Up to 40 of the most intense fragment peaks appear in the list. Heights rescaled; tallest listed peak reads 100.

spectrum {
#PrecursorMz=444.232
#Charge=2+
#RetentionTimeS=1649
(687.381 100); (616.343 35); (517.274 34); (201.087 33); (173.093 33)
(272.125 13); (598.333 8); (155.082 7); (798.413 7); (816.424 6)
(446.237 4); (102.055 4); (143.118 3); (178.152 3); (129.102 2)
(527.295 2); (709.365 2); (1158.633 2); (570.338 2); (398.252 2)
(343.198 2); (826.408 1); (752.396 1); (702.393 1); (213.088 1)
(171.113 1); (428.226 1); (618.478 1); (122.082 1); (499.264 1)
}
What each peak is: 446.237: y4+ | 517.274: y5+ +A | 616.343: y6+ +V | 687.381: y7+ +A | 816.424: y8+ +E | 201.087: b2+ +AE | 272.125: b3+ +A | 598.333: b6+ +VAR | 798.413: b8+ +AE | 428.226: y4-H2O+ | 499.264: y5-H2O+ | 173.093: a2+ | 570.338: a6+ | 143.118: int. AV-CO | 171.113: int. AV | 398.252: int. AVAR | 102.055: immonium E
Shortlist: {"AEAVARAEA": 0.99}
Mods: none
Elemental formula: C36H62N12O14
Share of listed intensity explained: 91%
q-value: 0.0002
Protein match: Latent-transforming growth factor beta-binding protein 4 (LTBP4, Q8N2S1)
Precursor neutral mass: 886.449 Da
Residues the ladder does not order: A7-E8

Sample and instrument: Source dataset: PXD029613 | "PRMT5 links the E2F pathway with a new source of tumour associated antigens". Taxon: Homo sapiens. Immunopeptidomics of HLA class I peptides from HCT116 colon cancer cells treated with the PRMT5 inhibitor T1-44 or DMSO vehicle. The aim is to find retained-intron-derived peptides presented on MHC class I after PRMT5 inhibition. The peptides under study were measured in the absence of a protease digestion step. The data come from Orbitrap Fusion Lumos.